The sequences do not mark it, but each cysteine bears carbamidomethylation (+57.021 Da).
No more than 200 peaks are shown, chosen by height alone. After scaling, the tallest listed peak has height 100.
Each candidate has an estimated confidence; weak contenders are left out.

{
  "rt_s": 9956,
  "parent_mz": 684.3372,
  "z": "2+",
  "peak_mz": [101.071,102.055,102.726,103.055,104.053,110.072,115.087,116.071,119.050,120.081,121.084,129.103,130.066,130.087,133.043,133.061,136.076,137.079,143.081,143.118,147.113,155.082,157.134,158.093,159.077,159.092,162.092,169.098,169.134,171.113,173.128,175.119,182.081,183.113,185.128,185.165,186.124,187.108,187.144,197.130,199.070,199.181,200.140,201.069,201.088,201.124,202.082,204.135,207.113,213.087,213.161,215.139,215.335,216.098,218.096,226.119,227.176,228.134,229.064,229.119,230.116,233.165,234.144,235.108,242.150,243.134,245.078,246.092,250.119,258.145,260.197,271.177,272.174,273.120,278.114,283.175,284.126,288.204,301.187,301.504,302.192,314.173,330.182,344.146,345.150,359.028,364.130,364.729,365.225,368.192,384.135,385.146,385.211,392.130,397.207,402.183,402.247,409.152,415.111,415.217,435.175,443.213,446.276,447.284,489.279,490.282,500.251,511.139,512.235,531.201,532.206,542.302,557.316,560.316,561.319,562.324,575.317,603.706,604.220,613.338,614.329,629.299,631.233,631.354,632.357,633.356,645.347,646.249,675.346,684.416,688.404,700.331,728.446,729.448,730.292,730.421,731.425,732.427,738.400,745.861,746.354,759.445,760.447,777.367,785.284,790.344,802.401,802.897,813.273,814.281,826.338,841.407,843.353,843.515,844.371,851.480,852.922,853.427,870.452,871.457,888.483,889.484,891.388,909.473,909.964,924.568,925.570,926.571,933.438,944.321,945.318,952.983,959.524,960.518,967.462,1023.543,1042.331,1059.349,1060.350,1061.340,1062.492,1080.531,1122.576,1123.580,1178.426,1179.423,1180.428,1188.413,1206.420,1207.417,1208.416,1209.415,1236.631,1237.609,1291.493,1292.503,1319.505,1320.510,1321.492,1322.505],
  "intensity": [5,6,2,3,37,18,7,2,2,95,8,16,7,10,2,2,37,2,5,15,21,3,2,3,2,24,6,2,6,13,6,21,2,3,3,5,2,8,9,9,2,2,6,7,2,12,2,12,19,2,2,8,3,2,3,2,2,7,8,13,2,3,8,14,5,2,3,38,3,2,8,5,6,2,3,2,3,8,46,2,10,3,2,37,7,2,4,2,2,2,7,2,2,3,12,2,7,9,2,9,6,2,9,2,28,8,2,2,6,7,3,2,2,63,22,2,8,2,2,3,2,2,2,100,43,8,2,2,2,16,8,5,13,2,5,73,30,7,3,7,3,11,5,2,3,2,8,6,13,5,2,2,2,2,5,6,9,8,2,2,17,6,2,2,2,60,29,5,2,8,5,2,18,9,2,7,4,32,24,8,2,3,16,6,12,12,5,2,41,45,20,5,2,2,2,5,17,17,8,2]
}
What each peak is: y_1 = 147.113; y_2 = 260.197; y_3 = 446.276; y_4 = 575.317; y_5 = 688.404; y_6 = 759.445; y_7 = 888.483; y_8 = 959.524; y_9 = 1122.576; y_10 = 1236.631; b_2 = 246.092; b_3 = 409.152; y_1-H2O = 129.103; y_1-NH3 = 130.087; y_4-H2O = 557.316; y_7-NH3 = 871.457; b_2-NH3 = 229.064; b_3-NH3 = 392.130; a_2 = 218.096; imm(E) = 102.055; imm(M) = 104.053; imm(Y) = 136.076; imm(W) = 159.092; imm(Y) M+1 = 137.079; y_6 M+1 = 760.447; y_7 M+1 = 889.484; y_9 M+1 = 1123.580
Rank 1: MNYAEAIEWLK [confident]
Elemental formula: C63H94N14O18S
Calculated mass: 1366.6591 Da
Precursor mass error: +0.5 ppm
Explained intensity: 17%
Bonds covered: 10 of 10
Residues the ladder does not order: none
Likely interfering peptide: FSLTLNTDHGDILLDYSK, charge 3, m/z 684.68; its peaks: y_2 = 234.144; b_2 = 235.108; y_3 = 397.207; y_4 = 512.235; b_5 = 562.324; y_6 = 738.400; y_9 = 1023.543

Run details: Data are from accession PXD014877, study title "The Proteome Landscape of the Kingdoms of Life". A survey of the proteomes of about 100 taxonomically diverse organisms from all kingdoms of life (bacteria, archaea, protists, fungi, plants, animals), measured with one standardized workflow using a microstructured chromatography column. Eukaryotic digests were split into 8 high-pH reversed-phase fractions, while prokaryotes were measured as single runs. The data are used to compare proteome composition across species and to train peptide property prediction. The sample: organism: Gallus gallus; fraction: high-pH fraction 7. Proteolysis was carried out with trypsin. Spectra were recorded on Q Exactive using HCD fragmentation.